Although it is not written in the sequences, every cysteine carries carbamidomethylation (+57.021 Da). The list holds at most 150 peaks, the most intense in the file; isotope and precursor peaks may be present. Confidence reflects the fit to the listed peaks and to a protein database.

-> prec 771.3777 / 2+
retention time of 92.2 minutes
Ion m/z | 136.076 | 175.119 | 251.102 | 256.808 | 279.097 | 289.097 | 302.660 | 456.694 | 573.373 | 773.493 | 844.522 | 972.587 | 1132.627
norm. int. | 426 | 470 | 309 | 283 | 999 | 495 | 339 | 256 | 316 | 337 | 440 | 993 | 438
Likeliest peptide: YDMCGAATVLSVVR - 99%
Molecular formula: C65H108N18O21S2
Monoisotopic mass: 1540.7378 Da
Precursor error: +2.0 ppm
Bond coverage: 7 of 13
Assigned peaks:
y1	175.12
y5	573.37
y7	773.49
y8	844.52
y10	972.59
y11	1132.63
b2	279.10
a2	251.10
internal CGA	289.10
imm(Y)	136.08

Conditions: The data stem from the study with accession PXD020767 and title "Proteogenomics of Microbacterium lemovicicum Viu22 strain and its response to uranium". Sample origin: Microbacterium sp. LEw-1055. The sample: strain: Viu22. Proteins were cut into peptides with trypsin. Instrument of acquisition: Q Exactive HF.